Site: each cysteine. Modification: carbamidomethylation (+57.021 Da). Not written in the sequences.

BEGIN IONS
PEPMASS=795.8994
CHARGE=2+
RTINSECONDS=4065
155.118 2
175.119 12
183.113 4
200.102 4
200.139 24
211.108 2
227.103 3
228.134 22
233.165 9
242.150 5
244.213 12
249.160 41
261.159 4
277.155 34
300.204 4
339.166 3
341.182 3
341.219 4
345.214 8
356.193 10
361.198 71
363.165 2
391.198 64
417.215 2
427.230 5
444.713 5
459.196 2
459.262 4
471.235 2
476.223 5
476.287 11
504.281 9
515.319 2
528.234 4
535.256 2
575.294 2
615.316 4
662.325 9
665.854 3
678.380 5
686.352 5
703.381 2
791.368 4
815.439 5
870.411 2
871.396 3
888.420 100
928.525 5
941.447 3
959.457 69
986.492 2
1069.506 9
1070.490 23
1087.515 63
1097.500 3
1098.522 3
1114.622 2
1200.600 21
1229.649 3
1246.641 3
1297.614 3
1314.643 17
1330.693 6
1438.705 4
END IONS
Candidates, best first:
1) YLNIQAPESVDWR, probability 0.99
Modified residues: none
Chemical formula: C72H107N19O22
Monoisotopic mass: 1589.7838 Da
Protein: Cysteine proteinase 2 (CP2, Q01958)
Precursor neutral mass: 1589.784 Da
Fragment annotation: {"y1": 175.119, "y2": 361.198, "y3": 476.223, "y4": 575.294, "y5": 662.325, "y6": 791.368, "y7": 888.420, "y7^2+": 444.713, "y8": 959.457, "y9": 1087.515, "y10": 1200.600, "y11": 1314.643, "b2": 277.155, "b3": 391.198, "b4": 504.281, "b6": 703.381, "y3-NH3": 459.196, "y7-H2O": 870.411, "y7-NH3": 871.396, "y8-H2O": 941.447, "y9-H2O": 1069.506, "y9-NH3": 1070.490, "y9-H2O^2+": 535.256, "y11-NH3": 1297.614, "b5-NH3": 615.316, "b6-NH3": 686.352, "a2": 249.160, "a4": 476.287, "QA internal": 200.102, "LN-CO internal": 200.139, "PE internal": 227.103, "LN internal": 228.134, "IQ internal": 242.150, "LNI internal": 341.219, "NIQ internal": 356.193, "NIQA internal": 427.230}

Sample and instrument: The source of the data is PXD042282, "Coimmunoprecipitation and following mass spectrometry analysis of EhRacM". Source organism: Entamoeba histolytica HM-1:IMSS. Experimental condition: strain: HM-1:IMSS; material: trophozoites; genotype: empty vector (pEhEx-HA mock); treatment: DSP crosslinking; medium: BIS medium; extract: anti-HA co-immunoprecipitation eluate. The digest was prepared with trypsin. Instrument for these spectra: Orbitrap Fusion Lumos.